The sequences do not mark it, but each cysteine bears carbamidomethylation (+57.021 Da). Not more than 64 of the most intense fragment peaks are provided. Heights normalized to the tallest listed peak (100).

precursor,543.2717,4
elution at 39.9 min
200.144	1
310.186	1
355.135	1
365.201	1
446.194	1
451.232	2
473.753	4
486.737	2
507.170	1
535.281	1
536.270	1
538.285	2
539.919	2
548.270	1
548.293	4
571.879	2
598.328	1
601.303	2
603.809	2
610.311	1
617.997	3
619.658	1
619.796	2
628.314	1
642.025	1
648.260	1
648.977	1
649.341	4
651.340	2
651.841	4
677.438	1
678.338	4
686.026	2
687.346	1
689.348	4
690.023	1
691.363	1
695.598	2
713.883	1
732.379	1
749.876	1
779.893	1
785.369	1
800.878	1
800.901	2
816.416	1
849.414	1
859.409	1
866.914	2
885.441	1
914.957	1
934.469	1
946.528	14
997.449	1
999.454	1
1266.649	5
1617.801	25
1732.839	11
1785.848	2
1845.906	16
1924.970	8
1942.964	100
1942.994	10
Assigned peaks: 451.232 [y3 +FER]; 548.293 [y4 +P]; 946.528 [y7 +LRE]; 473.753 [y7++]; 538.285 [y8++ +E]; 651.340 [y10++ +PE]; 1617.801 [y12 +CR]; 1732.839 [y13 +D]; 866.914 [y13++]; 1845.906 [y14 +L]; 1942.964 [y15 +P]; 686.026 [y16+++ +I]; 548.270 [b9++]; 816.416 [y6-NH3]; 800.878 [y12-NH3++]; 914.957 [y14-NH3++]; 1924.970 [y15-H2O]; 535.281 [b5-H2O]; 536.270 [b5-NH3]; 200.144 [a2]
Candidate: NIPLDCRPEELREPFER
Match probability: 99%
Also possible: nothing close
Modifications: only the fixed ones
Formula: C93H148N28O30S
Error: -2.8 ppm
Share of listed intensity explained: 71%
Backbone bonds with an ion: 10 of 16
Order not fixed by the main ion series: C6-R7, P8-E9, L11-E13, F15-R17

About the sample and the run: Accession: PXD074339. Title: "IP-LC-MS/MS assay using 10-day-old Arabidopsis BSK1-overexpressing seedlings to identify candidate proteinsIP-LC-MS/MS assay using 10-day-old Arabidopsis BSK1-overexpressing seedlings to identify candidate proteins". Sample species: Arabidopsis thaliana. Experimental condition: material: seedlings; time: 10 days; extract: anti-GFP immunoprecipitation. The digesting enzyme was trypsin. The instrument was timsTOF Pro, and the fragmentation method was CID.